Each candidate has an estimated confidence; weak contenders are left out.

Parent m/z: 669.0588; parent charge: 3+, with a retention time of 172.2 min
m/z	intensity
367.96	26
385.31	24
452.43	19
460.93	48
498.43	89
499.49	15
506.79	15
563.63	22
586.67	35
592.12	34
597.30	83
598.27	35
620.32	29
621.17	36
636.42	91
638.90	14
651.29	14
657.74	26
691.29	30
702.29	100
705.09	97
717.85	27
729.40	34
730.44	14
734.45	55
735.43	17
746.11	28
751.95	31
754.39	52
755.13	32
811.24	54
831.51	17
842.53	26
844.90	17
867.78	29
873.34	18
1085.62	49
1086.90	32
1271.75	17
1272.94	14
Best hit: (tmt)-WVTLLQDWHVILPR
Conf.: firm, 99%
Close rivals: n/a
Mass error: +1.7 ppm; Bonds covered: 9 of 13; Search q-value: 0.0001; Stretches of unproven order: W1-V2, T3-L4, Q6-D7, P13-R14
Explained peaks:
| m/z | ion |
|---|---|
| 367.96 | y_6^2 |
| 385.31 | y_3 |
| 452.43 | y_7-NH3^2 |
| 460.93 | y_7^2 |
| 498.43 | y_4 |
| 499.49 | y_4 M+1 |
| 597.30 | y_5 |
| 598.27 | y_5 M+1 |
| 636.42 | b_8^2 |
| 638.90 | y_10^2 |
| 705.09 | b_9^2 |
| 729.40 | b_4 |
| 730.44 | b_4 M+1 |
| 734.45 | y_6 |
| 735.43 | y_6 M+1 |
| 746.11 | y_12^2 |
| 754.39 | b_10^2 |
| 811.24 | b_11^2 |
| 842.53 | b_5 |
| 867.78 | b_12^2 |
| 1085.62 | b_7 |
| 1271.75 | b_8 |
| 1272.94 | b_8 M+1 |

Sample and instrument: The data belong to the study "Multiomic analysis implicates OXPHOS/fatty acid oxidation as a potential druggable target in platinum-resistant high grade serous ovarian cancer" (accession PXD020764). Species sampled: Homo sapiens. Experimental condition: material: cells; health: high grade serous ovarian cancer; extract: acetyl-lysine peptide enrichment (acetylome); multiplexed conditions: cell line pairs (platinum-sensitive and resistant), carboplatin 8 h, 24 h or vehicle, plus bridge channel. Proteolytic enzyme: trypsin. Which instrument and fragmentation? Orbitrap Fusion and CID. Low-resolution MS/MS; allow 0.5 m/z on fragment masses.